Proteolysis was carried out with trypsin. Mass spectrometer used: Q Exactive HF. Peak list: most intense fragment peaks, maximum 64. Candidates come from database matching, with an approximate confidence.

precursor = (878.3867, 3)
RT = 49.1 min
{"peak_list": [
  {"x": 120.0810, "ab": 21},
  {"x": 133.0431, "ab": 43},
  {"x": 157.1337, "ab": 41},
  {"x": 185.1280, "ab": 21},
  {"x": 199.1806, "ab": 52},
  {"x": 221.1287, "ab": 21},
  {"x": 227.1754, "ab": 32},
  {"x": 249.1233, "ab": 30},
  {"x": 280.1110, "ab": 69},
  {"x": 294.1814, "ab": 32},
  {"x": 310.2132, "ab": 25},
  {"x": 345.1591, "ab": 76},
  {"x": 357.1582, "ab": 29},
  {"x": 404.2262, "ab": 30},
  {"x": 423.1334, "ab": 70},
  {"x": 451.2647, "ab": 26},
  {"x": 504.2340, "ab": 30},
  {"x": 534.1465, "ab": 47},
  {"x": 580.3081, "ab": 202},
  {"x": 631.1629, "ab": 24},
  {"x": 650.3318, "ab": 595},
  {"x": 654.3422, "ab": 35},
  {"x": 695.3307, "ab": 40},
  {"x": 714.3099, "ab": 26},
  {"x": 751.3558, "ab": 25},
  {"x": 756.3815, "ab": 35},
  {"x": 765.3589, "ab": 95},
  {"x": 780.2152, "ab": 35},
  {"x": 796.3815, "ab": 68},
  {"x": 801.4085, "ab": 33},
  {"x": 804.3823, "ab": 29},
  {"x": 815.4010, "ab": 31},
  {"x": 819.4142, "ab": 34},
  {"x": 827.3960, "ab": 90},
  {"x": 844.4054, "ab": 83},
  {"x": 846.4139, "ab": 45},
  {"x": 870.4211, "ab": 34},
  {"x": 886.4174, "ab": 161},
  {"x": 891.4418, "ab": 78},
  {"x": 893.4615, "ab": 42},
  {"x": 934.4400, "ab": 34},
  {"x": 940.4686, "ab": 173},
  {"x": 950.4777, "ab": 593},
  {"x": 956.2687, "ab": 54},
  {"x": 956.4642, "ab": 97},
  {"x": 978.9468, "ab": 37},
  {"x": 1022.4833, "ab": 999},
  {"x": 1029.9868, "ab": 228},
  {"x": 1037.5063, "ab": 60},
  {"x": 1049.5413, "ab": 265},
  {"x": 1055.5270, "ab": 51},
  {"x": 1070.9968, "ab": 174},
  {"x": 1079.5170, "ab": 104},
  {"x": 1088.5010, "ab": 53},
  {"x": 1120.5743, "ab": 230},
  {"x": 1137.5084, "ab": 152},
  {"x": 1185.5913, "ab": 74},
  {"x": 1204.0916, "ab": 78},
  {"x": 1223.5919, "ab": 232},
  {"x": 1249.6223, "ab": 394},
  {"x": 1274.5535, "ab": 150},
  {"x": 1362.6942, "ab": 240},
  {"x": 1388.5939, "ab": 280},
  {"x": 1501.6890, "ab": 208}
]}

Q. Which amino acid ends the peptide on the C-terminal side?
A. Lysine [K].

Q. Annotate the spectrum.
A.
294.1814  y2+ +FK
650.3318  y5+ +PMQ
765.3589  y6+ +D
893.4615  y7+ +K
950.4777  y8+ +G
1049.5413  y9+ +V
1120.5743  y10+ +A
1249.6223  y11+ +E
1362.6942  y12+ +I
185.1280  b2+ +AL
345.1591  b3+ +C[Carbamidomethyl]
404.2262  y3-H2O+
796.3815  y14-NH3++
157.1337  a2+
357.1582  int(PMQ)
423.1334  int(C[Carbamidomethyl]FD)
534.1465  int(DC[Carbamidomethyl]EE)
120.0810  imm(F)
133.0431  imm(C(cam))

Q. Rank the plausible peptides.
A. ALC[Carbamidomethyl]FDC[Carbamidomethyl]EEDMIEAVGKDPMQFK
Reliability: 0.99

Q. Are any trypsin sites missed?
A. Count: 1. Location: after K16.

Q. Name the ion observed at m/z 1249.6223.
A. The annotation at m/z 1249.6223 is y11+, which stands for the last 11 residues (EAVGKDPMQFK), charge 1+.

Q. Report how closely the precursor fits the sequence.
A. m/z (calc) = 878.3845; error = +2.5 ppm.